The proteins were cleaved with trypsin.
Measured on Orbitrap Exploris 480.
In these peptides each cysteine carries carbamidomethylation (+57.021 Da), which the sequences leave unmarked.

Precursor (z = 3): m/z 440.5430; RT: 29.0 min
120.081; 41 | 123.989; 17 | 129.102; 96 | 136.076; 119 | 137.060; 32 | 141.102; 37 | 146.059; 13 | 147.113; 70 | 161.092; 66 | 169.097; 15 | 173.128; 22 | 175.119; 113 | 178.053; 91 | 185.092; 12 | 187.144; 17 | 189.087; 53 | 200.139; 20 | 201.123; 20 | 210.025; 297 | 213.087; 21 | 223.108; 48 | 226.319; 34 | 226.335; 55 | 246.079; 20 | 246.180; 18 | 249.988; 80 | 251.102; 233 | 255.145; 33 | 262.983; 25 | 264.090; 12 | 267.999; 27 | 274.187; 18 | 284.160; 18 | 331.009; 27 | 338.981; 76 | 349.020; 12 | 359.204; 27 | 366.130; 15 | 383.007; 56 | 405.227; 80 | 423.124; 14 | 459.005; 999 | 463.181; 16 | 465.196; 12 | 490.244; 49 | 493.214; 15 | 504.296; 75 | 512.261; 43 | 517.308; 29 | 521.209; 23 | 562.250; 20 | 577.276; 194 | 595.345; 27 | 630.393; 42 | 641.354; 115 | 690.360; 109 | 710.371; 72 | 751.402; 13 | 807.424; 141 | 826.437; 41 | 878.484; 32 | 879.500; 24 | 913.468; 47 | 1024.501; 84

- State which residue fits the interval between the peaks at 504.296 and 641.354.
  The residue mass of histidine (H) is 137.059, which matches the gap of 137.058.

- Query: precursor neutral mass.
  (m/z − 1.00728) × 3 = 1318.607 Da.

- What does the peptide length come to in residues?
  Residues: 11.

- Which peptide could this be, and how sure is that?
  DYQSGQHVMVR, probability 99%

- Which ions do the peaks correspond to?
  136.08: imm. Y | 175.12: y1 | 251.10: a2 | 274.19: y2 | 405.23: y3 | 504.30: y4 | 512.26: y9-H2O++ | 641.35: y5 | 826.44: y7 | 913.47: y8 | 1024.50: y9-NH3
Further peaks fit a co-eluting peptide: STLSMSPR, charge 2, m/z 439.72; its peaks: 189.09: b2 | 359.20: y3 | 490.24: y4 | 577.28: y5 | 690.36: y6